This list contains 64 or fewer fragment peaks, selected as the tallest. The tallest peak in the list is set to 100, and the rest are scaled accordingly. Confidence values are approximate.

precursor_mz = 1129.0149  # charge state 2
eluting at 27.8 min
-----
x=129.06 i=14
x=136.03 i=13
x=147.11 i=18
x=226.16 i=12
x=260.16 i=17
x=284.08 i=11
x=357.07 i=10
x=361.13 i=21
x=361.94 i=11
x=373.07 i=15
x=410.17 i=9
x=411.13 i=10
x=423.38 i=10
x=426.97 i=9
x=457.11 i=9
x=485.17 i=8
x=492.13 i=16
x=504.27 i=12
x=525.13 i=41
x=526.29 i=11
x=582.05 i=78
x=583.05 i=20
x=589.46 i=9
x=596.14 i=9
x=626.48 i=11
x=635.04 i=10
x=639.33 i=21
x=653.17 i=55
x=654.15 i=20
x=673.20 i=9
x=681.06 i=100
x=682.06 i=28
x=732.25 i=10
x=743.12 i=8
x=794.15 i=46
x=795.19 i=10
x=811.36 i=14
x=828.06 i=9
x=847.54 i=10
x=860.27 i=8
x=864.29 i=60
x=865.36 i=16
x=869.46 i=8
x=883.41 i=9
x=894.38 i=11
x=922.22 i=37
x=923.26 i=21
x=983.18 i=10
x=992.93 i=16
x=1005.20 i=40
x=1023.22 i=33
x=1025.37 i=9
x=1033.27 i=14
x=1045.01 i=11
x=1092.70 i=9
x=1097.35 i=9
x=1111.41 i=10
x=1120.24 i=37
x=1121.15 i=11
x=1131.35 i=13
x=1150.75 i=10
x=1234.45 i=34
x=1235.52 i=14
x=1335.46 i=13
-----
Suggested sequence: C[+39.9949]EHDGVLQTPSGEPQFMTIK (fair, 75%)
Measured neutral mass: 2256.015 Da
Fragment annotation:
- y1-18, 129.06
- y1, 147.11
- y2, 260.16
- y3, 361.13
- y4, 492.13
- b4, 525.13
- b4 13C, 526.29
- b5, 582.05
- b5 13C, 583.05
- y5, 639.33
- a6, 653.17
- b6, 681.06
- b6 13C, 682.06
- y13^2, 732.25
- b7, 794.15
- b7 13C, 795.19
- y7, 864.29
- y7 13C, 865.36
- b16^2, 883.41
- b8, 922.22
- b8 13C, 923.26
- y18^2, 992.93
- b9-18, 1005.20
- b9, 1023.22
- y11, 1234.45
- y11 13C, 1235.52
- y12, 1335.46

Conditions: The study's record names Drosophila melanogaster and Homo sapiens. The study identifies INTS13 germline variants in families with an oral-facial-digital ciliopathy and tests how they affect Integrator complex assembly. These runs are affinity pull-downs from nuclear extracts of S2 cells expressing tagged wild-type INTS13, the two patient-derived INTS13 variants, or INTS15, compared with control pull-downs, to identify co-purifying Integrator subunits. Peptides were produced with trypsin as the protease. Analysis was carried out on Orbitrap Fusion. Low-resolution MS/MS; allow 0.5 m/z on fragment masses.